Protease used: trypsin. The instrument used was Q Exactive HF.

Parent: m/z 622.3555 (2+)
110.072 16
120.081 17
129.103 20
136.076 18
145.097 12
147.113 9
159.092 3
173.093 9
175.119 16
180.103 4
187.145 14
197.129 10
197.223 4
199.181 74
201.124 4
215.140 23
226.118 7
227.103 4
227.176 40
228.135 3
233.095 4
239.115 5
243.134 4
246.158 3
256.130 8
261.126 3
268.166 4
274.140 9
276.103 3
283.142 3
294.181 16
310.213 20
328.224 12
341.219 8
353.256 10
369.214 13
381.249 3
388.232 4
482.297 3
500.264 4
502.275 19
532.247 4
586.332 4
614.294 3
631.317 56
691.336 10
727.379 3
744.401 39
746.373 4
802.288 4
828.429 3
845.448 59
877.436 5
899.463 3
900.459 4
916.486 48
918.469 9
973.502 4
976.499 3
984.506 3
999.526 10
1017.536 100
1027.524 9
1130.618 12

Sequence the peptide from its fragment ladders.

Charge 2+ and m/z 622.3555 put the neutral mass of the precursor at 1242.696 Da.

y ladder (C-terminus first), start = water + proton (19.018):
y ion 388.232: +369.214 = unidentified residues
y ion 502.275: +114.043 = N
y ion 631.317: +129.042 = E
y ion 744.401: +113.084 = L/I
y ion 845.448: +101.047 = T
y ion 916.486: +71.038 = A
y ion 1017.536: +101.050 = T
y ion 1130.618: +113.082 = L/I
Mass difference, last y ion to MH+: 113.09 = L/I

Reading from the N-terminal end, the b series starts at a proton (1.007):
b2 227.176: +226.169 = a mass that would fit L/I + L/I
b3 328.224: +101.048 = T

That gives LLTATLEN(369.214 Da); these steps do not settle the rest. L stands for leucine or isoleucine, which have the same mass.

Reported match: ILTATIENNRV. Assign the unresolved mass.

NRV weighs 369.212, for the gap of 369.214.
Calculated mass 1242.693 Da; observed 1242.696 Da.

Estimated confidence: 99%
Ion assignments:
* 145.097 = internal-TA-CO
* 173.093 = internal-TA
* 187.145 = internal-LT-CO
* 197.129 = internal-LT-H2O
* 199.181 = a(2)+
* 215.140 = internal-LT
* 227.176 = b(2)+
* 243.134 = internal-IE
* 256.130 = internal-TAT-H2O
* 274.140 = internal-TAT
* 310.213 = b(3)-H2O+
* 328.224 = b(3)+
* 381.249 = b(4)-H2O+
* 388.232 = y(3)+
* 482.297 = b(5)-H2O+
* 500.264 = y(9)-H2O++
* 502.275 = y(4)+
* 614.294 = y(5)-NH3+
* 631.317 = y(5)+
* 727.379 = y(6)-NH3+
* 744.401 = y(6)+
* 828.429 = y(7)-NH3+
* 845.448 = y(7)+
* 899.463 = y(8)-NH3+
* 900.459 = y(8)-NH3+ iso1
* 916.486 = y(8)+
* 999.526 = y(9)-H2O+
* 1017.536 = y(9)+
* 1130.618 = y(10)+